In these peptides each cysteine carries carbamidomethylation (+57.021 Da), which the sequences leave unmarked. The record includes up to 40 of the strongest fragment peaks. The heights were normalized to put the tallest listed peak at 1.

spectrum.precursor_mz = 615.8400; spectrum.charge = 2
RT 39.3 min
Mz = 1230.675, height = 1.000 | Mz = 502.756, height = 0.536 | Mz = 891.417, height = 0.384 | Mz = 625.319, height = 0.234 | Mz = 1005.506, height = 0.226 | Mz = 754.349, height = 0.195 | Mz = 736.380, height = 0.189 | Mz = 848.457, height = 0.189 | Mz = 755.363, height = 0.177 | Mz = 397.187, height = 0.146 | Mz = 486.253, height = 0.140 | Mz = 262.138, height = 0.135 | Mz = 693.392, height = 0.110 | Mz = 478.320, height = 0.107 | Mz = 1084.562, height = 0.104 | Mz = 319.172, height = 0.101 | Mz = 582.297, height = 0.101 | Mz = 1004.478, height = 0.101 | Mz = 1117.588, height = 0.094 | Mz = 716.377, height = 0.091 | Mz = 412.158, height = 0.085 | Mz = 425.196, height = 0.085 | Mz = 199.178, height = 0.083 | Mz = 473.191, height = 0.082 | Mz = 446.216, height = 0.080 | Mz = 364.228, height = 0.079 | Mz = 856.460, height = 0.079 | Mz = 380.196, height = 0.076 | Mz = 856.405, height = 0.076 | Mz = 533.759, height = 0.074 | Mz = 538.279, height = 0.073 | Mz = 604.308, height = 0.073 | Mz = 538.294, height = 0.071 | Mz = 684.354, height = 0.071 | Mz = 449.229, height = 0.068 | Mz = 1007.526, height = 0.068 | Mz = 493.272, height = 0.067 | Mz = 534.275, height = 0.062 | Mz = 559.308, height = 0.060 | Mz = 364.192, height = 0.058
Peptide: LIIHESIYDK (99%)
Modifications: none
Monoisotopic mass: 1229.6656 Da
Precursor error: -0.1 ppm
Peaks accounted for: 1230.675 is prec+; 502.756 is y8++; 891.417 is y7+; 625.319 is y5+; 754.349 is y6+; 262.138 is y2+; 693.392 is b6+; 1084.562 is b9+; 1117.588 is y9+; 425.196 is y3+; 199.178 is a2+; 446.216 is y7++; 380.196 is internal-IHE; 538.294 is y4+; 559.308 is y9++

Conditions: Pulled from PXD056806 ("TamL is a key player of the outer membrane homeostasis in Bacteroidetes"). The sample originates from Flavobacterium johnsoniae. Recorded for this sample: medium: CYE medium. The protein sample was treated with trypsin for digestion. Source instrument: timsTOF Pro.